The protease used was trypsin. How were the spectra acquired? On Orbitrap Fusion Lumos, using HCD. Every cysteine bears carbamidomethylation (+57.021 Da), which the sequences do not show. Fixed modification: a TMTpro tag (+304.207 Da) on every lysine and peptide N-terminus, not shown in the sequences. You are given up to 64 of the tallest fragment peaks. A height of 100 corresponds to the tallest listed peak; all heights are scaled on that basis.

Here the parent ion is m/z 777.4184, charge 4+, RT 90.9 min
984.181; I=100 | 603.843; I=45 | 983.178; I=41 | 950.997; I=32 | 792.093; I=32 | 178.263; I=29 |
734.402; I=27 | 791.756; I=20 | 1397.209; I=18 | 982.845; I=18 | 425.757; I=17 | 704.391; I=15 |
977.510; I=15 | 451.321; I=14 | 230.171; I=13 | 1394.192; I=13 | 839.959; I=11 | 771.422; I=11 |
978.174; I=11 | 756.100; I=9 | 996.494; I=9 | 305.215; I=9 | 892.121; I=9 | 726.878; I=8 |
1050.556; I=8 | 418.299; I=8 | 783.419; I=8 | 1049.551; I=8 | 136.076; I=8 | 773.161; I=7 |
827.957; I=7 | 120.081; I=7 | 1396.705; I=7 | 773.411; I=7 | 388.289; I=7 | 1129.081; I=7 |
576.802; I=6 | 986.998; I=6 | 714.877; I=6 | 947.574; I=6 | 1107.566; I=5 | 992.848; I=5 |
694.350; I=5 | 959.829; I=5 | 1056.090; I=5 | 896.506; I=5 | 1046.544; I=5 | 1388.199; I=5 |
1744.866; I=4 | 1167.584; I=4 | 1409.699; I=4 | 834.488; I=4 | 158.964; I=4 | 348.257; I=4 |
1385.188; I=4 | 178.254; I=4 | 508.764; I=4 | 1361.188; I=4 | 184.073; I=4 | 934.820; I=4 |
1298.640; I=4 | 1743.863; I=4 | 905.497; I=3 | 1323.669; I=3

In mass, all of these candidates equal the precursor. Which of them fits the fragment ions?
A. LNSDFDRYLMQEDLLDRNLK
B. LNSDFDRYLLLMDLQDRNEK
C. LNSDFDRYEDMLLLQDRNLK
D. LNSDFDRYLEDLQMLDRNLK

Answer: B

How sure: firm
Assigned peaks: 120.081 imm F | 136.076 imm Y | 305.215 tag ion | 418.299 b1 | 425.757 y4 2+ | 451.321 y1 | 576.802 b7 2+ | 603.843 y7 2+ | 704.391 y14 3+ | 714.877 b9 2+ | 726.878 y9 2+ | 734.402 b4 | 771.422 b10 2+ | 773.161 prec-NH3 4+ | 773.411 prec-NH3 4+ iso1 | 783.419 y10 2+ | 791.756 y16 3+ | 792.093 y16 3+ iso1 | 827.957 b11 2+ | 839.959 y11 2+ | 896.506 y12 2+ | 950.997 b13 2+ | 996.494 b6 | 1056.090 y14 2+ | 1129.081 b16 2+ | 1298.640 b8-NH3